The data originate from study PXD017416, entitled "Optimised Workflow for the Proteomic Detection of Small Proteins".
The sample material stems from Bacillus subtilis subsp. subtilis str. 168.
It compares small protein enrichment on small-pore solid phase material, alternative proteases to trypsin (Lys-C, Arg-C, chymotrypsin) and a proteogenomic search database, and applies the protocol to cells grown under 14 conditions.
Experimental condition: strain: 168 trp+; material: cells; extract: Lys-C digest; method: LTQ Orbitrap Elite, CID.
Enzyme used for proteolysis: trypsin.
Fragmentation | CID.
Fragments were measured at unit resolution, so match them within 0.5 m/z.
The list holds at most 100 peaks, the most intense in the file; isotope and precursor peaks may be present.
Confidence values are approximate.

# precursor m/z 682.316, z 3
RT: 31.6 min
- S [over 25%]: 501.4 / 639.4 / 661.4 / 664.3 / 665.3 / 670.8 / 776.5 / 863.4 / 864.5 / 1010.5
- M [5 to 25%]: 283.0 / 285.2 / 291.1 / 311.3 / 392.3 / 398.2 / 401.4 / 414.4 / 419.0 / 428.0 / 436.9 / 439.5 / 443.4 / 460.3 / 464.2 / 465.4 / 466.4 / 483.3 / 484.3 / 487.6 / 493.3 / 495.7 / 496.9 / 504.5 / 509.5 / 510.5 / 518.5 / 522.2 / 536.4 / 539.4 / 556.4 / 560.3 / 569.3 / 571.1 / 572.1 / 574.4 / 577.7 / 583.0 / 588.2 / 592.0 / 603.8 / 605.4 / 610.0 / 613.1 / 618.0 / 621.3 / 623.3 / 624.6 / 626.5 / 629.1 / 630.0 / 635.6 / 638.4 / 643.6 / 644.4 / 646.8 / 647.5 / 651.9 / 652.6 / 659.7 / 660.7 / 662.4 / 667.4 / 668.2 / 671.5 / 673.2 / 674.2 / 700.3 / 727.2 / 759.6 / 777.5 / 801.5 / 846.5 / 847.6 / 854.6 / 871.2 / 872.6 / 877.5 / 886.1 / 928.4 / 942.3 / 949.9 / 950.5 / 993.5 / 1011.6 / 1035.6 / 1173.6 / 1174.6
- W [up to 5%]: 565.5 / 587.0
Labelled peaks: b6 2+ at 401.4; b7 2+ at 436.9; y4 at 460.3; b8 2+ at 518.5; y5-H2O at 556.4; y5 at 574.4; b9 2+ at 592.0; b10-H2O 2+ at 626.5; b10 2+ at 635.6; y6 at 661.4; y6 isotope at 662.4; b5 at 700.3; y7 at 776.5; y7 isotope at 777.5; b6 at 801.5; y8 at 863.4; y8 isotope at 864.5; b7 at 872.6; b15 2+ at 886.1; b16 2+ at 949.9; y9-NH3 at 993.5; y9 at 1010.5; y9 isotope at 1011.6; b8 at 1035.6; y10 at 1173.6; y10 isotope at 1174.6
Hits:
  DRK(carb)QETAYFSDSNGQQK, probability 45%
  (carb)-DRKQETAYFSDSNGQQK, probability 30%
The site of the modification is ambiguous.
Observed mass: 2043.926 Da